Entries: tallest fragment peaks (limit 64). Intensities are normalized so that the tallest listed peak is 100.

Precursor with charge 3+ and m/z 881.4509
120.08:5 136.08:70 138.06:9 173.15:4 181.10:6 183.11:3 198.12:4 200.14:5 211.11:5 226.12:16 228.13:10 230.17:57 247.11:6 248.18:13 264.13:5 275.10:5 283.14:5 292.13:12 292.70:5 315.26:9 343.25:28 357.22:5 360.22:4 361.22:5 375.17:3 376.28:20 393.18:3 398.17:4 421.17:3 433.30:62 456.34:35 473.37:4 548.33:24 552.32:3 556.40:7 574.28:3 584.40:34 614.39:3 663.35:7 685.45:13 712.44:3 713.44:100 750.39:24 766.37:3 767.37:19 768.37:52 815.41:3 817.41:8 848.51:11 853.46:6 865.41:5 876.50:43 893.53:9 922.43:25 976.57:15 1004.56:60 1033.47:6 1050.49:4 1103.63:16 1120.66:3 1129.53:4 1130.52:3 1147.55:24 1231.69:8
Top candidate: [+229.1629]-ILQEYQVQYTPQGDSDDGK[+229.1629]
Reliability: 99%
Modifications: a TMT 6/10/11-plex tag on the N-terminus and a TMT 6/10/11-plex tag on K19; Chemical formula: C110[13C]8H182N26[15N]2O40; Protein match: Glutaminase kidney isoform, mitochondrial (Gls, D3Z7P3); Observed mass: 2641.331 Da; Residues whose order the peaks leave open: Y9-T10
Interpreted peaks:
120.08 5 ?
136.08 70 imm(Y)
138.06 9 ?
173.15 4 ?
181.10 6 ?
183.11 3 ?
198.12 4 int PQ-CO
200.14 5 int QV-CO
211.11 5 ?
226.12 16 int PQ
228.13 10 int QV
230.17 57 intact tag
247.11 6 ?
248.18 13 ?
264.13 5 int YQ-CO
275.10 5 ?
283.14 5 int PQG
292.13 12 int YQ
292.70 5 ?
315.26 9 a1
343.25 28 b1
357.22 5 ?
360.22 4 ?
361.22 5 ?
375.17 3 int QYT-H2O
376.28 20 y1
393.18 3 int QYT
398.17 4 int PQGD
421.17 3 int QEY
433.30 62 y2
456.34 35 b2
473.37 4 ?
548.33 24 y3
552.32 3 ?
556.40 7 a3
574.28 3 y9^2
584.40 34 b3
614.39 3 ?
663.35 7 y4
685.45 13 a4
712.44 3 ?
713.44 100 b4
750.39 24 y5
766.37 3 ?
767.37 19 y18^3
768.37 52 ?
815.41 3 ?
817.41 8 ?
848.51 11 a5
853.46 6 ?
865.41 5 y6
876.50 43 b5
893.53 9 ?
922.43 25 y7
976.57 15 a6
1004.56 60 b6
1033.47 6 y8-NH3
1050.49 4 y8
1103.63 16 b7
1120.66 3 ?
1129.53 4 y9-H2O
1130.52 3 y9-NH3
1147.55 24 y9
1231.69 8 b8

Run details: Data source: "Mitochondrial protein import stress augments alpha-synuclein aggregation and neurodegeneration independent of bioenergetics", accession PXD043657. Organism: Mus musculus. The digesting enzyme was trypsin. The measurements were made on Orbitrap Fusion Lumos.